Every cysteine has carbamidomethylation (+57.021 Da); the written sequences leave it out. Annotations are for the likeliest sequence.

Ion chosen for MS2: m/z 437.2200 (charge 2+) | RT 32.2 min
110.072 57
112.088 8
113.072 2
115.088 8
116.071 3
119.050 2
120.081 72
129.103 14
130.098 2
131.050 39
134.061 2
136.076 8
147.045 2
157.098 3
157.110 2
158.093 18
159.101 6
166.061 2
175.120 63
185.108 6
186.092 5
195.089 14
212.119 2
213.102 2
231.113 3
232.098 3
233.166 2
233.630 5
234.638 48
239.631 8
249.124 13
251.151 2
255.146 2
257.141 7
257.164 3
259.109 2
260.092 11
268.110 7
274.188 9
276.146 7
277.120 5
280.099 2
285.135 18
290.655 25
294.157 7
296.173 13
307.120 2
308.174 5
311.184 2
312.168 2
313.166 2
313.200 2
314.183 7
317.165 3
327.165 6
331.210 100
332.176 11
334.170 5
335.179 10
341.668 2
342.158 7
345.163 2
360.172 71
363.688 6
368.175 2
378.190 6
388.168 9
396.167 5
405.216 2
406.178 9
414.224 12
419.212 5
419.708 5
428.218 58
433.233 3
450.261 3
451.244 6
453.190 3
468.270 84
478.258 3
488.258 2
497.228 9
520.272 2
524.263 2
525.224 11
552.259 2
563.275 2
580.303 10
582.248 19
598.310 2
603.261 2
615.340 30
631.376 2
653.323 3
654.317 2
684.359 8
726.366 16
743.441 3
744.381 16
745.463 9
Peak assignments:
| m/z | ion |
|---|---|
| 468.270 | y3 |
| 615.340 | y4 |
| 308.174 | y4^2 |
| 744.381 | y5 |
| 158.093 | y1-17 |
| 450.261 | y3-18 |
| 451.244 | y3-17 |
| 598.310 | y4-17 |
| 726.366 | y5-18 |
| 363.688 | y5-18^2 |
| 110.072 | imm(H) |
| 120.081 | imm(F) |
Assignment: EEFHRR
How sure: strong
PTMs: none; Intensity explained: 27%; Backbone bonds with an ion: 3 of 5; Observed mass: 872.425 Da; Stretches of unproven order: H4-R6

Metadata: Material from Homo sapiens was analysed. Proteolysis was carried out with trypsin. MS/MS fragmentation: HCD.